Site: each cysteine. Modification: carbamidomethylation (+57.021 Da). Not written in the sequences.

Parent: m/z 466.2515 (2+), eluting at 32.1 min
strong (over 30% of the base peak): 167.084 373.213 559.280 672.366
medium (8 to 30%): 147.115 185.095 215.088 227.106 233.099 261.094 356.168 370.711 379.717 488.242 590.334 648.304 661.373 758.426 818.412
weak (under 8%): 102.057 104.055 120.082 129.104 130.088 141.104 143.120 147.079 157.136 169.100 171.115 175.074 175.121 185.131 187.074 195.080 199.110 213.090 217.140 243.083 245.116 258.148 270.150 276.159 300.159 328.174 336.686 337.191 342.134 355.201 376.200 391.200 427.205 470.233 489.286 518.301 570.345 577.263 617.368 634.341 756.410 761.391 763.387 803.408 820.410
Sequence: IGIAADTDR
Estimated probability: 90%
Elemental formula: C38H66N12O15
Calculated monoisotopic mass: 930.4771 Da
Cleavages seen: 6 of 8
Observed mass: 930.488 Da
Termini: one end was not made by the enzyme
Fragment matches: 175.121 (y1 +R), 391.200 (y3 +TD), 577.263 (y5 +AD), 648.304 (y6 +A), 761.391 (y7 +I), 818.412 (y8 +G), 171.115 (b2 +IG), 143.120 (a2)

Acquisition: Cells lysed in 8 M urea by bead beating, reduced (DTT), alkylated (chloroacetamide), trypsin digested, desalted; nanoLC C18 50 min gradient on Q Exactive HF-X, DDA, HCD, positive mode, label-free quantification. Experimental condition: material: bacterial cells; medium: meat simulation medium; time: exponential growth phase. Proteolysis: trypsin. Mass spectrometer Q Exactive HF-X, fragmentation HCD.